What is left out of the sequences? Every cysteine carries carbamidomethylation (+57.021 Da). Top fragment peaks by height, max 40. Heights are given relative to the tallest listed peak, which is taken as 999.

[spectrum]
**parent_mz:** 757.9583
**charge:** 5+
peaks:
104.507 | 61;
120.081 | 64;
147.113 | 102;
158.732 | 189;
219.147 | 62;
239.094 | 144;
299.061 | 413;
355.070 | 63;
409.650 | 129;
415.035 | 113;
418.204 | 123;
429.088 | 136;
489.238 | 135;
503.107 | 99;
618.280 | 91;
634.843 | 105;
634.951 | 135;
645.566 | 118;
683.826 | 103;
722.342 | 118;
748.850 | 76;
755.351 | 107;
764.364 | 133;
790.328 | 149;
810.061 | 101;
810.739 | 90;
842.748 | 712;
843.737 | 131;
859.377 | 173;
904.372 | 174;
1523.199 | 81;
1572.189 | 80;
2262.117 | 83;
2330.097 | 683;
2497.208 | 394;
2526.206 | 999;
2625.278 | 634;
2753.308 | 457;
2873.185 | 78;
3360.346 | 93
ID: DFSVQIKFPDREENAVHSTEPVVQENGDEAGEGR, probability 0.90
Formula: C160H245N47O60 | Calculated monoisotopic mass: 3784.7565 Da | Precursor error: -0.4 ppm | Intensity explained: 53% | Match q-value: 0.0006 | Source protein: Vigilin (HDLBP, Q00341) | Neutral mass: 3784.755 Da | Order taken from the database: D1-E20, P21-V22, G27-D28, G31-R34
Annotated peaks: imm. F = 120.08 | y4+ = 418.20 | y5+ = 489.24 | y6+ = 618.28 | y8+ = 790.33 | b22+++ = 842.75 | y9+ = 904.37 | b20+ = 2330.10 | b22+ = 2526.21 | b23+ = 2625.28 | b24+ = 2753.31

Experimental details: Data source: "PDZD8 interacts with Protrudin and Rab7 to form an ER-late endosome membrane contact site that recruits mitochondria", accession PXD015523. Sample organism: Homo sapiens. Recorded for this sample: strain: HCT116; material: cells; treatment: DSP crosslinking; extract: immunoprecipitation, on-bead tryptic digest. Enzyme: trypsin. Measured on Q Exactive Plus. Peaks come from MaxQuant's processed lists, in which most multiply charged fragments are given as 1+.